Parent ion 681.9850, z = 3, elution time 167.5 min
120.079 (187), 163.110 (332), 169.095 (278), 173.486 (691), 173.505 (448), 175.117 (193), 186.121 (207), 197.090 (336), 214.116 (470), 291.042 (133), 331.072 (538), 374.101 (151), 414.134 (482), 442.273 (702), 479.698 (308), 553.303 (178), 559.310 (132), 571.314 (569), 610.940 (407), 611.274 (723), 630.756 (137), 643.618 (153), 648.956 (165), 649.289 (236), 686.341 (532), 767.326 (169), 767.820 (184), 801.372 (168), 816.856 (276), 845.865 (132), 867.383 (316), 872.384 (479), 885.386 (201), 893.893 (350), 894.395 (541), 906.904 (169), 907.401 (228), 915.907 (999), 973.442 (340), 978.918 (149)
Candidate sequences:
- VNPTVFFDITADDEPLGR, carrying a potassium ion in place of a proton (+37.956 Da) at an undetermined site (0.90)
Species: Mus musculus
Ions assigned: 120.08 -> imm(F) | 175.12 -> y1 | 186.12 -> a2 | 197.09 -> b2-NH3 | 214.12 -> b2 | 442.27 -> y4 | 553.30 -> y5-H2O | 571.31 -> y5 | 610.94 -> y16+++ | 611.27 -> y16+++ 13C | 648.96 -> y17+++ | 649.29 -> y17+++ 13C | 686.34 -> y6 | 767.33 -> y13++ | 801.37 -> y7 | 816.86 -> y14++ | 867.38 -> y15++ | 906.90 -> y16-H2O++ | 907.40 -> y16-NH3++ | 915.91 -> y16++ | 973.44 -> y9

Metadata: Sample source (organism): Mus musculus. The study asks why tumor-associated macrophages cross-present antigens poorly, linking this to hyperactive lysosomal cysteine protease activity, and tests a lysosome-targeted DNA nanodevice (E64-DNA) that inhibits these proteases in mouse tumor models. Proteomics compared whole-cell lysates of M1 and M2 bone marrow-derived macrophages and sorted M1-like and M2-like tumor-associated macrophages. Protein cleavage by trypsin. Note that the data were acquired on Orbitrap Fusion Lumos with HCD fragmentation.